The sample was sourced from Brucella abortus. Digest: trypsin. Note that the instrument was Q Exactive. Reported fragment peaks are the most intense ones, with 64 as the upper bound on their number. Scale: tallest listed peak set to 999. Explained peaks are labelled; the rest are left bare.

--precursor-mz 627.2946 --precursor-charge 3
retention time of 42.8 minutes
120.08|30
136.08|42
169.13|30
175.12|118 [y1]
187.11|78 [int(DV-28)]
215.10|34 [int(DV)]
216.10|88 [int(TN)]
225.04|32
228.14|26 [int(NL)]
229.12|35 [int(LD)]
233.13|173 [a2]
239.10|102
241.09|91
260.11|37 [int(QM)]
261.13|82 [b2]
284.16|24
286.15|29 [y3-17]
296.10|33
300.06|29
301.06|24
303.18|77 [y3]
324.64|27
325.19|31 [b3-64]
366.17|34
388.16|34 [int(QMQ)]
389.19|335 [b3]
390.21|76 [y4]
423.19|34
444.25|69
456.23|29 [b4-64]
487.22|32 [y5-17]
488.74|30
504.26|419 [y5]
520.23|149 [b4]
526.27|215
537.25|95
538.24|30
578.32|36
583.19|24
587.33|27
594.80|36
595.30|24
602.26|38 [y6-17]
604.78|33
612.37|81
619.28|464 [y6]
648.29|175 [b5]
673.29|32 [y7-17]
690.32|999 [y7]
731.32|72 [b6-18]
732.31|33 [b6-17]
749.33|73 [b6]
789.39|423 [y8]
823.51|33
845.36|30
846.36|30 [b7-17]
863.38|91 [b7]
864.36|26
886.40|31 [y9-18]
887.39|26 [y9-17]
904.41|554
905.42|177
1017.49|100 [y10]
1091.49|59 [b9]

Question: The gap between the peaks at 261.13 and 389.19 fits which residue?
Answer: The match is glutamine (Q): gap 128.06, residue mass 128.06.

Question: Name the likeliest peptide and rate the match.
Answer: M(ox)IQMQTNLDVADNSGAR - 0.99